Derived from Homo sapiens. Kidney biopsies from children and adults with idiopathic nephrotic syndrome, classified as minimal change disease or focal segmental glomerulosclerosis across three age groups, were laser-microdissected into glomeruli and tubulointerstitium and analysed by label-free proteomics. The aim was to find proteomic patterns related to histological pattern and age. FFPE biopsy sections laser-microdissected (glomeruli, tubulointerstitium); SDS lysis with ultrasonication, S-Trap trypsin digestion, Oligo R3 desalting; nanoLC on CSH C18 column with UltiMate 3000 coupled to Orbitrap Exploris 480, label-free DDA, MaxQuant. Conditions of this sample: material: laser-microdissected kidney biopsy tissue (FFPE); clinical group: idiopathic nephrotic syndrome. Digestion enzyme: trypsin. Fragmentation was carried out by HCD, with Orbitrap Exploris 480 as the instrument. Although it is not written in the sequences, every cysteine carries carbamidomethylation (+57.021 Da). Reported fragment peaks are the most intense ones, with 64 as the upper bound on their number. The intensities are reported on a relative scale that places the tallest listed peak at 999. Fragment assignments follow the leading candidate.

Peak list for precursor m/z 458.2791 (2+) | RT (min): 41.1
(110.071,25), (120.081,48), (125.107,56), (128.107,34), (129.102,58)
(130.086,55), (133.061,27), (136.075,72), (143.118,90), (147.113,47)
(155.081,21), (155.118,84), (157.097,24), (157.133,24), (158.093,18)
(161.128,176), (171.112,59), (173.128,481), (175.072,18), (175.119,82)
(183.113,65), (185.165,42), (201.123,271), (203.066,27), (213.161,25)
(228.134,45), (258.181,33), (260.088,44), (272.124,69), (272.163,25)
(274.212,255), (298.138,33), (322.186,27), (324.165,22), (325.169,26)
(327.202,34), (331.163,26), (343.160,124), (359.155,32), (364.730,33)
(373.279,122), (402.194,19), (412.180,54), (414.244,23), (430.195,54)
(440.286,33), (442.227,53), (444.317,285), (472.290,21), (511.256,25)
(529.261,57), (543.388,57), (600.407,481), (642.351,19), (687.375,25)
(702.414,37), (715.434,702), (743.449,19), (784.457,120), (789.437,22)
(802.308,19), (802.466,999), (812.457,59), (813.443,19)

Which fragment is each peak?
147.113 y1 +K, 373.279 y3 +LI, 600.407 y5 +VQ, 715.434 y6 +D, 802.466 y7 +S, 201.123 b2 +LS, 129.102 y1-H2O, 130.086 y1-NH3, 784.457 y7-H2O, 183.113 b2-H2O, 298.138 b3-H2O, 173.128 a2, 175.072 SD-CO internal, 203.066 SD internal, 228.134 VQ internal, 343.160 DVQ internal, 430.195 SDVQ internal

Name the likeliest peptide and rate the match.
LSDVQLIK
Confidence: 0.98

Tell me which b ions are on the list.
b2.

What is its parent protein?
Putative ribosomal protein uL10-like (RPLP0P6, Q8NHW5), residues 155 to 162; it is shared, with other genes numbering 1.

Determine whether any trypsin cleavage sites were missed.
None.